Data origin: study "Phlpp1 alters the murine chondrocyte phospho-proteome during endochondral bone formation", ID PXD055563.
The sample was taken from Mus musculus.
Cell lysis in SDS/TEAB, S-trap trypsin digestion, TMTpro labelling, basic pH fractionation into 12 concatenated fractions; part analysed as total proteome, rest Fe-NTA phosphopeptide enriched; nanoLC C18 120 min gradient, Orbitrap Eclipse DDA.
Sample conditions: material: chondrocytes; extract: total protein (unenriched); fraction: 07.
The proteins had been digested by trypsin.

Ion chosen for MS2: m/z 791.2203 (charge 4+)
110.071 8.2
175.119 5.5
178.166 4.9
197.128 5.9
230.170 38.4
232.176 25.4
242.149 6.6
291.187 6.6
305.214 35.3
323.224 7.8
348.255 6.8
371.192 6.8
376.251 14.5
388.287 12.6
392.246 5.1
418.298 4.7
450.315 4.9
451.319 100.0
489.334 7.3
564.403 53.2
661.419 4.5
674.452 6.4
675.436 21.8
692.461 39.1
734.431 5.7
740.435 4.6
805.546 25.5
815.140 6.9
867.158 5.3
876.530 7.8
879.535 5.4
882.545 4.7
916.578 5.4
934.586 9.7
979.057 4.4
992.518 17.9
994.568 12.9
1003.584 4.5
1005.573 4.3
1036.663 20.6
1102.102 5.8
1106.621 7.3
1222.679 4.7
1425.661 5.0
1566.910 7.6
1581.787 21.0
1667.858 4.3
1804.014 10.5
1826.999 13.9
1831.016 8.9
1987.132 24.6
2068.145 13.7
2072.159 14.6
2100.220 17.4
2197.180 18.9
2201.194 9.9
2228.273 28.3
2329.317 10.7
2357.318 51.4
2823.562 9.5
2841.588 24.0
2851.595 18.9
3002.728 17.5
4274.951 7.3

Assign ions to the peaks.
451.319 y1 +K[TMTpro]; 564.403 y2 +L; 692.461 y3 +Q; 805.546 y4 +I; 934.586 y5 +E; 376.251 b1 +[TMTpro]-A; 489.334 b2 +L; 1036.663 b4 +K[TMTpro]D; 1987.132 b9; 2100.220 b10 +L; 2228.273 b11 +Q; 2357.318 b12 +E; 674.452 y3-H2O; 675.436 y3-NH3; 916.578 y5-H2O; 348.255 a1; 2329.317 a12; 242.149 LQ internal; 371.192 ELQ internal; 661.419 LK[TMTpro]D internal; 305.214 whole tag

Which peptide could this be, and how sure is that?
[TMTpro]-ALK[TMTpro]DEEK[TMTpro]MELQEIQLK[TMTpro], 99%

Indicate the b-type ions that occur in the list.
b1, b2, b4, b9, b10, b11 and b12.

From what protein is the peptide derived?
Tropomyosin alpha-3 chain (Tpm3, P21107), residues 135 to 150 (shared; other genes: 1).

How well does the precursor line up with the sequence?
-0.1 ppm, based on a calculated m/z of 791.2204.

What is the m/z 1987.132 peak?
That's b9 at m/z 1987.132, in other words the first 9 residues (ALKDEEKME), charge 1+.